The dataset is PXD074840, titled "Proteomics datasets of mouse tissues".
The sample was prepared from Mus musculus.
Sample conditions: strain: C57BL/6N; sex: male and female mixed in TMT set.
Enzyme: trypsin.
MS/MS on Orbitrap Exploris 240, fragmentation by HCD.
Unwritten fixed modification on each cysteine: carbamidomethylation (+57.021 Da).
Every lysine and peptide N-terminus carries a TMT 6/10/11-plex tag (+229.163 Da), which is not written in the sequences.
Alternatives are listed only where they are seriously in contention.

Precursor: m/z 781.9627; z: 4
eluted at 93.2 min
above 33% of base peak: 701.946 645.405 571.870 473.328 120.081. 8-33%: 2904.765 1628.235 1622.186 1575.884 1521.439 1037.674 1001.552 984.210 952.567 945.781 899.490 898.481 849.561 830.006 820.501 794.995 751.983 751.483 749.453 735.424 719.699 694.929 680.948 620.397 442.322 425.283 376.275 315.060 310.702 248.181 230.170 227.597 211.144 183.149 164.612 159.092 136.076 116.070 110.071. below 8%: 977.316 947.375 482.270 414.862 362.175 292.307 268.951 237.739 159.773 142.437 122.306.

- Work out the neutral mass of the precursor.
  3123.822 Da. Working: subtract the proton mass 1.00728 from the m/z, then multiply by 4.

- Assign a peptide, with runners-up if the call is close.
  VKYPPVFLVSSLDPLLYDFPK 99%

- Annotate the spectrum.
  120.081 F immonium, 136.076 Y immonium, 183.149 PL-CO internal, 211.144 PL internal, 230.170 intact tag, 310.702 y3++, 376.275 y1+, 425.283 b3++, 473.328 y2+, 571.870 b6++, 620.397 y3+, 645.405 b7++, 701.946 b8++, 735.424 y4+, 751.483 b9++, 751.983 b9++ M+1, 794.995 b10++, 830.006 b11-NH3++, 849.561 b3+, 898.481 y5+, 899.490 y5+ M+1, 952.567 b13++

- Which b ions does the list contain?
  b3, b6, b7, b8, b9, b10 and b13.

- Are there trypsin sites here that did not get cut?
  Cleavage was missed after K2, for a total of 1.